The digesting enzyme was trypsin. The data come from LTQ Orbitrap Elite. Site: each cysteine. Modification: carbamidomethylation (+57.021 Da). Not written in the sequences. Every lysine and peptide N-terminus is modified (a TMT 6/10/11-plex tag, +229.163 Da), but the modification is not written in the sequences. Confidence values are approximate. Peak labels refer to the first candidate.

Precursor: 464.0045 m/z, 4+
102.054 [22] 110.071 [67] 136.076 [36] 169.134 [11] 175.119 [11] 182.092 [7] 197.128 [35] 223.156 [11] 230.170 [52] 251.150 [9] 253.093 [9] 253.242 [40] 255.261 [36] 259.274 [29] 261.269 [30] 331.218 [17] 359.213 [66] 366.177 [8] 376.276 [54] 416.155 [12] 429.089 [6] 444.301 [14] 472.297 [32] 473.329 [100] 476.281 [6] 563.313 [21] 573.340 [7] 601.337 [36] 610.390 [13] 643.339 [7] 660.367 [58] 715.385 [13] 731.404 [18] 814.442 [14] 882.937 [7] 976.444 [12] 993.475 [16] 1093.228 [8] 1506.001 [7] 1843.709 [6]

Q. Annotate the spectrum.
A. 473.329 is y2 | 110.071 is immonium H | 359.213 is b1 | 376.276 is y1 | 230.170 is intact tag | 136.076 is immonium Y | 601.337 is b3 | 472.297 is b2 | 102.054 is immonium E | 331.218 is a1 | 993.475 is b6 | 444.301 is a2 | 610.390 is y3 | 715.385 is b4 | 976.444 is b6-NH3 | 416.155 is internal-YDH | 223.156 is internal-HL-CO | 251.150 is internal-HL | 253.093 is internal-DH | 366.177 is internal-DHL | 573.340 is a3

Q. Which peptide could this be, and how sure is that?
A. EIENYDHLHPK
Chance of being right: 99%

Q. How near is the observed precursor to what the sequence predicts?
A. Taking 464.0044 as the calculated m/z, the error equals +0.2 ppm.